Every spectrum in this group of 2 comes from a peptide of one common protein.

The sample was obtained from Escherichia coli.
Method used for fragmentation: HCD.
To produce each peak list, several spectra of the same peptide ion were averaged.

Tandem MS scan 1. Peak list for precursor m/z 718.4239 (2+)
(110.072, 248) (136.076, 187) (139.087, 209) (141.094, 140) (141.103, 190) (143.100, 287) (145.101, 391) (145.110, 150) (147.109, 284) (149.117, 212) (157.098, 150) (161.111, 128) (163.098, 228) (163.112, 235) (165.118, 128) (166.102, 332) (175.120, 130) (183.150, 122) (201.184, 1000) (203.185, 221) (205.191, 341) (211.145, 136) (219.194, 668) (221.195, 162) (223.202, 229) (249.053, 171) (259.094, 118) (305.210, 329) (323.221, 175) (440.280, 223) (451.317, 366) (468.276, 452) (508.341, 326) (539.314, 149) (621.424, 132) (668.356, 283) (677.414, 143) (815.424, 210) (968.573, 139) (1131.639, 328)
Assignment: (+304.21)-YAEFIGK(+304.21) (secure)
Marked peaks:
(110.072, 248) [n/a] (136.076, 187) [immonium Y] (139.087, 209) [n/a] (141.094, 140) [n/a] (141.103, 190) [n/a] (143.100, 287) [n/a] (145.101, 391) [n/a] (145.110, 150) [n/a] (147.109, 284) [n/a] (149.117, 212) [n/a] (157.098, 150) [n/a] (161.111, 128) [n/a] (163.098, 228) [n/a] (163.112, 235) [n/a] (165.118, 128) [n/a] (166.102, 332) [n/a] (175.120, 130) [n/a] (183.150, 122) [n/a] (201.184, 1000) [n/a] (203.185, 221) [n/a] (205.191, 341) [n/a] (211.145, 136) [n/a] (219.194, 668) [n/a] (221.195, 162) [n/a] (223.202, 229) [n/a] (249.053, 171) [n/a] (259.094, 118) [n/a] (305.210, 329) [cleaved tag] (323.221, 175) [n/a] (440.280, 223) [a1] (451.317, 366) [y1] (468.276, 452) [b1] (508.341, 326) [y2] (539.314, 149) [b2] (621.424, 132) [y3] (668.356, 283) [b3] (677.414, 143) [n/a] (815.424, 210) [b4] (968.573, 139) [y6] (1131.639, 328) [n/a]

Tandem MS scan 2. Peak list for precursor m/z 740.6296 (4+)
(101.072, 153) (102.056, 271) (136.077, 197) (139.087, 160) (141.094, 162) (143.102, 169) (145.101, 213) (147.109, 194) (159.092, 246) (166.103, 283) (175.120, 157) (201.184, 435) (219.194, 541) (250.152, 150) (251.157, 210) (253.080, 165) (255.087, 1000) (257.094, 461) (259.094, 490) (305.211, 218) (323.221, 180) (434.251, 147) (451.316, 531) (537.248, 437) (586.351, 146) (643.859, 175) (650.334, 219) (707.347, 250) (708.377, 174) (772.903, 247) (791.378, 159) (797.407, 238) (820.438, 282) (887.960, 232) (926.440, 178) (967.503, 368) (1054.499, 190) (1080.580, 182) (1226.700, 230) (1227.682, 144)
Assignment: (+304.21)-YEAAK(+304.21)DEEFTLQEFLTTC(+57.02)R (secure)
Marked peaks:
(101.072, 153) [immonium Q] (102.056, 271) [immonium E] (136.077, 197) [immonium Y] (139.087, 160) [n/a] (141.094, 162) [n/a] (143.102, 169) [n/a] (145.101, 213) [n/a] (147.109, 194) [n/a] (159.092, 246) [n/a] (166.103, 283) [n/a] (175.120, 157) [y1] (201.184, 435) [n/a] (219.194, 541) [n/a] (250.152, 150) [n/a] (251.157, 210) [n/a] (253.080, 165) [n/a] (255.087, 1000) [n/a] (257.094, 461) [n/a] (259.094, 490) [n/a] (305.211, 218) [cleaved tag] (323.221, 180) [n/a] (434.251, 147) [n/a] (451.316, 531) [n/a] (537.248, 437) [y4] (586.351, 146) [b5++] (643.859, 175) [b6++] (650.334, 219) [y5] (707.347, 250) [n/a] (708.377, 174) [b7++] (772.903, 247) [b8++] (791.378, 159) [n/a] (797.407, 238) [y6] (820.438, 282) [n/a] (887.960, 232) [b10-H2O++] (926.440, 178) [y7] (967.503, 368) [n/a] (1054.499, 190) [y8] (1080.580, 182) [n/a] (1226.700, 230) [n/a] (1227.682, 144) [n/a]

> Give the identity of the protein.
Serine/threonine kinase YeaG (yeaG, P0ACY3).

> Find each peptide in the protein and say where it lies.
YEAAKDEEFTLQEFLTTCR (11-29), YAEFIGK (479-485).

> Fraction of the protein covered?
Coverage 4% (26/644 residues).